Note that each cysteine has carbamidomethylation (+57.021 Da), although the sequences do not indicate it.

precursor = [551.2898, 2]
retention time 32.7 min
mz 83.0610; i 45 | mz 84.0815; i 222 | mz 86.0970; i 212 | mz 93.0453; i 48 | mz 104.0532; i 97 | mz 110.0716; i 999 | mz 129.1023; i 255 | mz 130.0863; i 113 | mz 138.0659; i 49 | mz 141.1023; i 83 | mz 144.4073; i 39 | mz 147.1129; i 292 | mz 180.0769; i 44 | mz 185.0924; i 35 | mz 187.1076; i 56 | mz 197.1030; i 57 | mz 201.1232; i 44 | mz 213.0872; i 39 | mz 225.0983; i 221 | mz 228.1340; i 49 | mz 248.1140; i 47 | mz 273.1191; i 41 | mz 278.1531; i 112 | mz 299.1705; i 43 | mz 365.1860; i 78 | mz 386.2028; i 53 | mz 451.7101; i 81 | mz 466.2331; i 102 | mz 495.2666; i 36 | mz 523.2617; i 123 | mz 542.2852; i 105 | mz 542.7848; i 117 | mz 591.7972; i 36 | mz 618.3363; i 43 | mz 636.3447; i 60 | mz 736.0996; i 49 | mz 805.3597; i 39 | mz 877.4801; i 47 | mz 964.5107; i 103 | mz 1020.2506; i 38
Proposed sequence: HSANLLTSMK 0.99
Modified residues: none
Molecular formula: C46H80N14O15S
Mass error: +0.2 ppm
Protein: Cytochrome P450 3A (LOC115579252, A0A671TWR0)
Protein's organism: Sparus aurata
Peak labels: imm H (110.0716) | y1 (147.1129) | y1-H2O (129.1023) | imm K-NH3 (84.0815) | b2 (225.0983) | imm L/I (86.0970) | b5 (523.2617) | precursor-H2O^2 isotope (542.7848) | y1-NH3 (130.0863) | y2 (278.1531) | precursor-H2O^2 (542.2852) | y9 (964.5107) | y4 (466.2331) | imm M (104.0532) | y3 (365.1860) | b6 (636.3447) | a2 (197.1030) | internal SANL (386.2028) | internal NL (228.1340) | y8 (877.4801) | b6-H2O (618.3363) | internal ANL (299.1705) | internal SAN (273.1191) | a5 (495.2666)

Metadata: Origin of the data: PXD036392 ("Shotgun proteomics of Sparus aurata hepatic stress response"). The sample is from Sparus aurata. The digest was prepared with trypsin. The instrument was Q Exactive.